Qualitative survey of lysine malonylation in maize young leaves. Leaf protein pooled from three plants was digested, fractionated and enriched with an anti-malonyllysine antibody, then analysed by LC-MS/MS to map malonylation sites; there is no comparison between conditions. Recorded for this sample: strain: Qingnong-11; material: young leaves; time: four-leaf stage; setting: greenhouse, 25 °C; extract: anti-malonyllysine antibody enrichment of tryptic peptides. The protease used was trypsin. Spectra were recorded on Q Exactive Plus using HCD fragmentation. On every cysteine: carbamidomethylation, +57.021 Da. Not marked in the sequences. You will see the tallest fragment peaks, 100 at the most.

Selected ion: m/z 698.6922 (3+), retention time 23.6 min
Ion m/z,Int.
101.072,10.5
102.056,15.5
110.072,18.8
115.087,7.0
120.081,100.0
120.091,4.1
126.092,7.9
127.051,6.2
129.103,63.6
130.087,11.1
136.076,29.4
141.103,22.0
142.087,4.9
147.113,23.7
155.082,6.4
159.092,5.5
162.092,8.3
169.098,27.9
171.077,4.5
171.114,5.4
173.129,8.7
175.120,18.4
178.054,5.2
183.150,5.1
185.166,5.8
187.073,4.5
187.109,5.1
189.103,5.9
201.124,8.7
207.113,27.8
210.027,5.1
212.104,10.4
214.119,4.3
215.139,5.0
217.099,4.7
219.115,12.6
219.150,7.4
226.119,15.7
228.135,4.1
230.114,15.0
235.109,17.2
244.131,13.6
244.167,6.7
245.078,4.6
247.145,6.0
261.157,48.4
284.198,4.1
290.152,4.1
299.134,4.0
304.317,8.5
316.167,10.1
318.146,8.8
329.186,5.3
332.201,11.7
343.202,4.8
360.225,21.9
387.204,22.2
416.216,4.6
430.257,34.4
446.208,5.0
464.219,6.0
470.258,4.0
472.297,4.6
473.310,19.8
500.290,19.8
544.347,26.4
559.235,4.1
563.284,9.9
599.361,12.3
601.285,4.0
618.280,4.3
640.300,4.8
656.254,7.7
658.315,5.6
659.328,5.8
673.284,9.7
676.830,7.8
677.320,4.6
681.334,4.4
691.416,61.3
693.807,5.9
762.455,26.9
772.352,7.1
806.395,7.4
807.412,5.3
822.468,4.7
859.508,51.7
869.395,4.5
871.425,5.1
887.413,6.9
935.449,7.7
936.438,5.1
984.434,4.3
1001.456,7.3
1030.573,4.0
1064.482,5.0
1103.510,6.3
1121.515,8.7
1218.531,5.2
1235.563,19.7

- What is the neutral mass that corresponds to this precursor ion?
  Taking the proton mass 1.00728 off the m/z and then multiplying by 3 gives 2093.055 Da.

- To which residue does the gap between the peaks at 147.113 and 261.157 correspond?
  For a gap of 114.044, the match is asparagine (N), with residue mass 114.043.

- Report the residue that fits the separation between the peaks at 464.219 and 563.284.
  The distance between the peaks is 99.065, which fits the residue mass of valine (V), 99.068.

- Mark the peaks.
  Imm-F = 120.081, y1-H2O = 129.103, y6 = 691.416, y8 = 859.508, y2 = 261.157, y8++ = 430.257, PA internal = 169.098, a2 = 207.113, y7 = 762.455, y5 = 544.347, y1 = 147.113, PAFA internal = 387.204, PA-CO internal = 141.103, y3 = 360.225, y4 = 473.310, PAFAL internal = 500.290, b11 = 1235.563, b2 = 235.109, Imm-E = 102.056, TQ internal = 230.114, y2-NH3 = 244.131, AF internal = 219.115, PAFALV internal = 599.361, FAL internal = 332.201, y1-NH3 = 130.087, Imm-Q = 101.072, NP internal = 212.104, PAF internal = 316.167, b5 = 563.284, b3-H2O = 318.146, b10 = 1121.515, b8 = 935.449, b10-H2O = 1103.510, b4 = 464.219, TQV internal = 329.186, y15-NH3++ = 807.412, b11-NH3 = 1218.531, b8 isotope = 936.438, b4-H2O = 446.208, y3-NH3 = 343.202, b2-H2O = 217.099, STQV internal = 416.216, DE internal = 245.078, EG internal = 187.073, b11++ = 618.280, VN internal = 214.119, ALV internal = 284.198, AFA internal = 290.152, QV internal = 228.135, y10 = 1030.573

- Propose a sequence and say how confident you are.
  1. FSTQVKDEEGNPAFALVNK	99%

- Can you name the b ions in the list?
  b2, b4, b5, b8, b10 and b11.

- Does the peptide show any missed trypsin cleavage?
  The missed-cleavage count is 1, with no cut after K6.

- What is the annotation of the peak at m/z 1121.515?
  The annotation at m/z 1121.515 is b10, which stands for the first 10 residues (FSTQVKDEEG), charge 1+.

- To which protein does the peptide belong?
  Ricin B-like lectin R40C1 (R40C1_1, A0A317YG24), residues 64 to 82 (shared; other genes: 2).